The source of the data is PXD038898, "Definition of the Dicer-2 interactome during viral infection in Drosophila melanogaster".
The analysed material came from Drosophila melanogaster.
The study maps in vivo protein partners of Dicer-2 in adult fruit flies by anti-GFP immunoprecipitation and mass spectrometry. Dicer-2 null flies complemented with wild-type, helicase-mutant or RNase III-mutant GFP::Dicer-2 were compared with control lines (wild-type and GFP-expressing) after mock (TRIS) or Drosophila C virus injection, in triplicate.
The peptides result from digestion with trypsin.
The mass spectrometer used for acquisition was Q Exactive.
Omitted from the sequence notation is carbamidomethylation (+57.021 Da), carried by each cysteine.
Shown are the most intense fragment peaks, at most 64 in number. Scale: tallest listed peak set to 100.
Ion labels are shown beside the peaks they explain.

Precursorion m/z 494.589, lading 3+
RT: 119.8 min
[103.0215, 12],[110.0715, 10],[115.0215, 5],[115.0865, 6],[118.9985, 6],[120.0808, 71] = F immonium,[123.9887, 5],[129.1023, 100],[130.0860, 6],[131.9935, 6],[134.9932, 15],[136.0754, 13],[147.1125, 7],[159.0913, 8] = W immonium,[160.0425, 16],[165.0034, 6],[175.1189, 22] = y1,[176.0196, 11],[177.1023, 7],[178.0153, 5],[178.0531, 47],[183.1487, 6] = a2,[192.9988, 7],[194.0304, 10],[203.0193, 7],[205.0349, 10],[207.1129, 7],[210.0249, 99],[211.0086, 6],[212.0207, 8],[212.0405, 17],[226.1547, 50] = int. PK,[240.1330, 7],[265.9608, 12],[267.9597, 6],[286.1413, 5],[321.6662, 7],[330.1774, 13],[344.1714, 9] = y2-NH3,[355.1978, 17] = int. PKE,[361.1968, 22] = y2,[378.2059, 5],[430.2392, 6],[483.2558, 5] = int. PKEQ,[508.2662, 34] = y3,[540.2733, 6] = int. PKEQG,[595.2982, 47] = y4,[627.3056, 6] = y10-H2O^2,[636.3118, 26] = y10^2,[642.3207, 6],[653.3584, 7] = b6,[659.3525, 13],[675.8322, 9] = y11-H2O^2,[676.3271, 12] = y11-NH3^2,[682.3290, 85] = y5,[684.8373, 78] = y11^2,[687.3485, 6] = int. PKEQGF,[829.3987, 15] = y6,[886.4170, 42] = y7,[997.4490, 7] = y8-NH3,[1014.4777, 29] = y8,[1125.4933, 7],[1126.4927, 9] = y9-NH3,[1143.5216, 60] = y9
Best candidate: IPKEQGFSSFWR (prob. 0.99)
Modified residues: none; Molecular formula: C70H100N18O18; Monoisotopic mass: 1480.7463 Da; Matched intensity: 56%; Cleavages seen: 11 of 11; Observed mass: 1480.745 Da